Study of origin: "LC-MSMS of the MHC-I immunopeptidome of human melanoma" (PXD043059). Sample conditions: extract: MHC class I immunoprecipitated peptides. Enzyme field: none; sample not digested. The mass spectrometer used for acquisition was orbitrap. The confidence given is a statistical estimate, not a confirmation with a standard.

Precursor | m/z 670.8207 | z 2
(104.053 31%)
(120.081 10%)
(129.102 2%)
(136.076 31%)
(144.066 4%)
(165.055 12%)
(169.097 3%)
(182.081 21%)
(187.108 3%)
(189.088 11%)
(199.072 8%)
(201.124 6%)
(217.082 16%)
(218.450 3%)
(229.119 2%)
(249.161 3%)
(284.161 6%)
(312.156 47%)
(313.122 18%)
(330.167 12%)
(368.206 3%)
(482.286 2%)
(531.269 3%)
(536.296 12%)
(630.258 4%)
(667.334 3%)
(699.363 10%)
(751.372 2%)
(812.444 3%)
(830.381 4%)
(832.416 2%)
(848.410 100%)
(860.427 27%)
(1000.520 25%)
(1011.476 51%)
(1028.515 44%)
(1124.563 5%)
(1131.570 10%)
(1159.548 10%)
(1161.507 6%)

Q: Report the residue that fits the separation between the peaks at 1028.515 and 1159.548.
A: The gap is 131.033, which matches methionine (M), residue mass 131.040.

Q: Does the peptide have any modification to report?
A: No reportable modification.

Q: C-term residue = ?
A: Tyrosine (Y).

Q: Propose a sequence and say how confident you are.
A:
  DTIYPRNPAMY (confidence 99%)

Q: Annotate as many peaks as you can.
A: 104.053 imm. M | 136.076 imm. Y | 169.097 internal-PA | 182.081 y1 | 189.088 a2 | 199.072 b2-H2O | 217.082 b2 | 312.156 b3-H2O | 313.122 y2 | 330.167 b3 | 368.206 internal-PRN | 531.269 internal-YPRN | 536.296 internal-PRNPA | 667.334 internal-PRNPAM | 848.410 y7 | 860.427 b7 | 1000.520 a9 | 1011.476 y8 | 1028.515 b9 | 1124.563 y9 | 1131.570 a10 | 1159.548 b10

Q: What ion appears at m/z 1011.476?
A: m/z 1011.476 corresponds to y8, i.e. the last 8 residues (YPRNPAMY), charge 1+.

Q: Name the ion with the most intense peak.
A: The peak at m/z 848.410 belongs to y7, i.e. the last 7 residues (PRNPAMY), charge 1+.

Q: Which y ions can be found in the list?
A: y1, y2, y7, y8 and y9.

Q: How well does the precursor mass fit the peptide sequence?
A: Compared with the calculated m/z (670.8188), the error amounts to +2.8 ppm.